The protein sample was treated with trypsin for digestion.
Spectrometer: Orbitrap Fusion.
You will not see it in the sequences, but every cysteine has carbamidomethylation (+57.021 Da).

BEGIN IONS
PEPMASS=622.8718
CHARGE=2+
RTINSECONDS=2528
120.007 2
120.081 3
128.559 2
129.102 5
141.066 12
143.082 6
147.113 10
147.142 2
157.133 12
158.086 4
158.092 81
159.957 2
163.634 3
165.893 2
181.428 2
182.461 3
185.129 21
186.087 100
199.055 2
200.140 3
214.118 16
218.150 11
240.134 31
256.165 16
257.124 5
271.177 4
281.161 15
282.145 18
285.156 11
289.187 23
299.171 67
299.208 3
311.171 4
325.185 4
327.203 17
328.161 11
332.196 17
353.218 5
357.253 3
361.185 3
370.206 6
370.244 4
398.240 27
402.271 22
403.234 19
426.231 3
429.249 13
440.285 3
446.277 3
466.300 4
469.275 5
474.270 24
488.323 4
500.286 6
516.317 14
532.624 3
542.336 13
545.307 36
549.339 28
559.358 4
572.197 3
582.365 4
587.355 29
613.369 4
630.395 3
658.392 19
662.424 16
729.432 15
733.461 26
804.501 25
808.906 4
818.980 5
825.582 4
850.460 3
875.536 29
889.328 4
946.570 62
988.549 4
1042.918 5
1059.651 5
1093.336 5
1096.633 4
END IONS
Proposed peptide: NAIAAAALFLAAK
Confidence: firm, 99%
PTMs: none
Precursor error: +0.2 ppm
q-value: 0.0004
Precursor neutral mass: 1243.729 Da
Fragment annotation:
120.08: immonium F
129.10: y1-H2O
143.08: internal-AA
147.11: y1
157.13: internal-AI-CO
158.09: a2
185.13: internal-AI
186.09: b2
200.14: y2-H2O
214.12: internal-AAA
218.15: y2
256.17: internal-AIA
271.18: a3
281.16: b3-H2O
282.15: b3-NH3
285.16: internal-AAAA
289.19: y3
299.17: b3
327.20: internal-AIAA
332.20: internal-ALF
370.21: b4
402.27: y4
403.23: internal-AALF
549.34: y5
662.42: y6
733.46: y7
804.50: y8
875.54: y9
946.57: y10
1059.65: y11